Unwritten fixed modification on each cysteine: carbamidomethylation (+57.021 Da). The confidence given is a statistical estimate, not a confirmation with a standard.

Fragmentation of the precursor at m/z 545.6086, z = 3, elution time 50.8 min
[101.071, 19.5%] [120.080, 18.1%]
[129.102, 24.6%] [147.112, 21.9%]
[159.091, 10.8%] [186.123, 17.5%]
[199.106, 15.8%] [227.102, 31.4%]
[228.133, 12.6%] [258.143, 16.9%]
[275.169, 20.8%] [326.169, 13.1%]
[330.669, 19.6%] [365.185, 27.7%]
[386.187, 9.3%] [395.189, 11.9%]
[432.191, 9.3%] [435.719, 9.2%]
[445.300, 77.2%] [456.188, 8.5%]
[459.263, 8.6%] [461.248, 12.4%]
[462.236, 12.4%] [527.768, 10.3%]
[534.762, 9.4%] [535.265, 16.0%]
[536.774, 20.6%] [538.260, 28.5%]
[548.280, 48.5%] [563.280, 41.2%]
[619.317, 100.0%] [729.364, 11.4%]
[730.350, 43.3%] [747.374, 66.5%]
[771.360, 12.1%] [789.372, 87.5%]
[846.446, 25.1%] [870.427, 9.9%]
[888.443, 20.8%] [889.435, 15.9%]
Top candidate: GKEFTPEVQASWQK
Posterior probability: 0.99
Modified residues: none | Elemental formula: C74H111N19O23 | Monoisotopic mass: 1633.8100 Da | Precursor error: -3.7 ppm | Bonds covered: 11 of 13 | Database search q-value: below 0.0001 | Specificity: one end was not made by the enzyme | Residues whose order the peaks leave open: G1-K2, E3-F4
Peak identities: 147.112 [y1], 275.169 [y2], 461.248 [y3], 548.280 [y4], 619.317 [y5], 747.374 [y6], 846.446 [y7], 536.774 [y9^2+], 186.123 [b2], 462.236 [b4], 563.280 [b5], 330.669 [b6^2+], 789.372 [b7], 395.189 [b7^2+], 888.443 [b8], 129.102 [y1-H2O], 258.143 [y2-NH3], 729.364 [y6-H2O], 730.350 [y6-NH3], 365.185 [y6-H2O^2+], 527.768 [y9-H2O^2+], 771.360 [b7-H2O], 386.187 [b7-H2O^2+], 870.427 [b8-H2O], 435.719 [b8-H2O^2+], 535.265 [b10-H2O^2+], 199.106 [internal TP], 227.102 [internal PE], 228.133 [internal VQ], 326.169 [internal PEV], 101.071 [imm Q], 120.080 [imm F], 159.091 [imm W]

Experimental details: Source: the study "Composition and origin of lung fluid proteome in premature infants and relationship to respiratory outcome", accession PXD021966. Taxonomy: Homo sapiens. Global proteomics of tracheal aspirate and plasma from intubated extremely premature infants with lung injury, to find the composition and origin of lung fluid proteins and candidate biomarkers of later respiratory outcome. This deposit contains tracheal aspirate and plasma runs from different infants. The enzyme used for digestion was trypsin. The instrument was Q Exactive, and the fragmentation method was HCD.